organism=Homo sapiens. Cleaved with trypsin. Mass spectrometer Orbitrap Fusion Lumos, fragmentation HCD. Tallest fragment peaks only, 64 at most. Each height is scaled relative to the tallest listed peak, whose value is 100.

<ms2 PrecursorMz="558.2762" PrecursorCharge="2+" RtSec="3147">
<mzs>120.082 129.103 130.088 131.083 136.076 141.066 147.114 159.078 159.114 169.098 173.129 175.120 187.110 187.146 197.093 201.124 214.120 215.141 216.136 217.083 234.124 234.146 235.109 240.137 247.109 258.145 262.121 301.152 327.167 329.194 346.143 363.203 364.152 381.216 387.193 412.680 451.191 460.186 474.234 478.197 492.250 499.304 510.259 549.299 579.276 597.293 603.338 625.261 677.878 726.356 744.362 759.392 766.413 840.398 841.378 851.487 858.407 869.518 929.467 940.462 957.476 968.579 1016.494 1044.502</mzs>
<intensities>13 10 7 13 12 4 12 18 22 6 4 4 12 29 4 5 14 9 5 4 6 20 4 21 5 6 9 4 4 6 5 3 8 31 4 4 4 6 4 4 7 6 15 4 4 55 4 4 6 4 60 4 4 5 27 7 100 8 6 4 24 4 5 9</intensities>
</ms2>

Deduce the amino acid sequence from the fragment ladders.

Precursor (2+) at m/z 558.2762: neutral mass 1114.538 Da.

The y-ion series, read from the C-terminus, with a start of 19.018 (water plus a proton):
y1 147.114: +128.096 = K
y2 234.146: +87.032 = S
y3 381.216: +147.070 = F
y4 510.259: +129.043 = E
y5 597.293: +87.034 = S
y6 744.362: +147.069 = F
y7 858.407: +114.045 = N
y8 957.476: +99.069 = V
y9 1044.502: +87.026 = S
Step from the last y ion to MH+: 71.04 = A

Series: b; read from: N-terminus; start: a proton (1.007):
b2 159.078: +158.071 = perhaps A + S, or G + T (order unknown)
b3 258.145: +99.067 = V

The peptide ASVNFSEFSK is the match, with a theoretical mass of 1114.529 Da.

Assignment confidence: 99%
Ion assignments: 120.082 -> imm. F, 129.103 -> y1-H2O, 130.088 -> y1-NH3, 131.083 -> a2, 141.066 -> b2-H2O, 147.114 -> y1, 159.078 -> b2, 159.114 -> int. SV-CO, 169.098 -> int. SV-H2O, 187.110 -> int. SV, 214.120 -> int. VN, 216.136 -> y2-H2O, 217.083 -> int. SE, 234.124 -> int. NF-CO, 234.146 -> y2, 235.109 -> int. FS, 240.137 -> b3-H2O, 258.145 -> b3, 262.121 -> int. NF, 301.152 -> int. SVN, 346.143 -> int. FSE-H2O, 363.203 -> y3-H2O, 364.152 -> int. FSE, 381.216 -> y3, 478.197 -> int. NFSE, 492.250 -> y4-H2O, 510.259 -> y4, 597.293 -> y5, 726.356 -> y6-H2O, 744.362 -> y6, 840.398 -> y7-H2O, 841.378 -> y7-NH3, 858.407 -> y7, 957.476 -> y8, 1044.502 -> y9